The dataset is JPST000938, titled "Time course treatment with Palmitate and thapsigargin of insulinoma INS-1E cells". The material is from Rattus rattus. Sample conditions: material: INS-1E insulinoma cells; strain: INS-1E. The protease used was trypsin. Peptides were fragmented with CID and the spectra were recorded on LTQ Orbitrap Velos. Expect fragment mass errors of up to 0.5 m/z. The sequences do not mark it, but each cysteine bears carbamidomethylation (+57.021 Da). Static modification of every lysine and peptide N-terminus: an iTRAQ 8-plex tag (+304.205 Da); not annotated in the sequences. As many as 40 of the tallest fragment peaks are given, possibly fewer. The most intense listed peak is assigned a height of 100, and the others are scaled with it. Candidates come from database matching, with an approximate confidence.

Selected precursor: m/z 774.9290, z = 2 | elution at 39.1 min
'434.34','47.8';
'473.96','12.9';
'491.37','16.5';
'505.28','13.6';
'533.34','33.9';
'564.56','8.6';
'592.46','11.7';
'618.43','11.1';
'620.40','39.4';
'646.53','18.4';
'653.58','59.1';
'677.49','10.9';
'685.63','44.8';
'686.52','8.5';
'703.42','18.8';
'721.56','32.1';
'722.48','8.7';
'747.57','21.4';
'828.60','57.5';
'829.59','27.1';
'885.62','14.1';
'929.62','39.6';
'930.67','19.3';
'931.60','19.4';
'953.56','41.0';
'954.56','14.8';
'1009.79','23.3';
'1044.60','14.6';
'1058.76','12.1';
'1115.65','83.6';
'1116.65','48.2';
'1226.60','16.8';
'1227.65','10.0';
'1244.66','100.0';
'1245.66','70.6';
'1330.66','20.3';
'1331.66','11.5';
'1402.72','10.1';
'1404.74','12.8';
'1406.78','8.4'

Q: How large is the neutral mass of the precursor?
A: Taking the proton mass 1.00728 off the m/z and then multiplying by 2 gives 1547.843 Da.

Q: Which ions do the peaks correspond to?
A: b1 (434.34), b2 (491.37), y5 (505.28), a3 (592.46), y6 (618.43), b3 (620.40), b4-H2O (703.42), b4 (721.56), b4 M+1 (722.48), y8 (828.60), y8 M+1 (829.59), y9 (929.62), y9 M+1 (930.67), b6 (931.60), b7 (1044.60), y10 (1058.76), y11 (1115.65), y11 M+1 (1116.65)

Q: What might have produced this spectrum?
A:
#1 EGETPLLTASAR, 99%

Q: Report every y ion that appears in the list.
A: y5, y6, y8, y9, y10 and y11.

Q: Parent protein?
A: Death-associated protein kinase 1 (Dapk1, A0A0G2K5V8, Rattus norvegicus), residues 510 to 521 (not unique: other genes encoding it, 1).

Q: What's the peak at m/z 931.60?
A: The peak at m/z 931.60 is the ion b6, which here means the first 6 residues (EGETPL), charge 1+.